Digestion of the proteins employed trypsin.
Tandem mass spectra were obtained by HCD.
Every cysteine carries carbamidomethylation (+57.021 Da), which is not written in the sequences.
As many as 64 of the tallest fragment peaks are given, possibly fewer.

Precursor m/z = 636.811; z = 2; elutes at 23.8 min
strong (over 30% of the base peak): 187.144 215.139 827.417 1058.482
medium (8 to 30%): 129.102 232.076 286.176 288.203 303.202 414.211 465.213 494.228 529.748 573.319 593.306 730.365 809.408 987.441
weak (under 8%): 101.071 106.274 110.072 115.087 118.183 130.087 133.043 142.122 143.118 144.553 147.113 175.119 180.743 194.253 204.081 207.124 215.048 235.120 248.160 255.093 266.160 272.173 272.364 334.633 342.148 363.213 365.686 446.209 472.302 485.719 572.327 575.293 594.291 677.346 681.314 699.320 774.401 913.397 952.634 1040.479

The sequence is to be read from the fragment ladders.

A neutral mass of 1271.607 Da follows from the precursor at m/z 636.811 with charge 2+.

Series: y; read from: C-terminus; start: water plus a proton (19.018):
y1 147.113: +128.095 = K
y2 248.160: +101.047 = T
y4 465.213: +217.053 = a gap that could be C(+57.02) + G
y5 593.306: +128.093 = K
y6 730.365: +137.059 = H
y7 827.417: +97.052 = P
y8 987.441: +160.024 = C(+57.02)
y9 1058.482: +71.041 = A
From the final y ion to the whole peptide (MH+): 214.13 = a gap that could be L/I + T

b-ion series, N-terminus onward, starting at 1.007 (a proton):
b2 215.139: +214.132 = a gap that could be L/I + T
b3 286.176: +71.037 = A
b4 446.209: +160.033 = C(+57.02)

These singly charged ions give only part of the sequence: <214.132>ACPHK<217.053>TK.

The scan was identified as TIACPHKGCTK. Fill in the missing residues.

TI weighs 214.132, for the gap of 214.132.
GC[+57.0215] weighs 217.052, for the gap of 217.053.
Total: 1271.611 Da calculated, 1271.607 Da from the precursor.

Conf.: 0.99
Assignments:
- 110.072: imm H
- 129.102: y1-H2O
- 130.087: y1-NH3
- 133.043: imm C(cam)
- 147.113: y1
- 187.144: a2
- 204.081: AC-CO internal
- 207.124: PH-CO internal
- 215.139: b2
- 232.076: AC internal
- 235.120: PH internal
- 248.160: y2
- 266.160: HK internal
- 286.176: b3
- 363.213: PHK internal
- 365.686: y6++
- 414.211: y7++
- 446.209: b4
- 465.213: y4
- 485.719: y8-NH3++
- 494.228: y8++
- 529.748: y9++
- 575.293: y5-H2O
- 593.306: y5
- 681.314: PHKGCT internal
- 730.365: y6
- 809.408: y7-H2O
- 827.417: y7
- 987.441: y8
- 1040.479: y9-H2O
- 1058.482: y9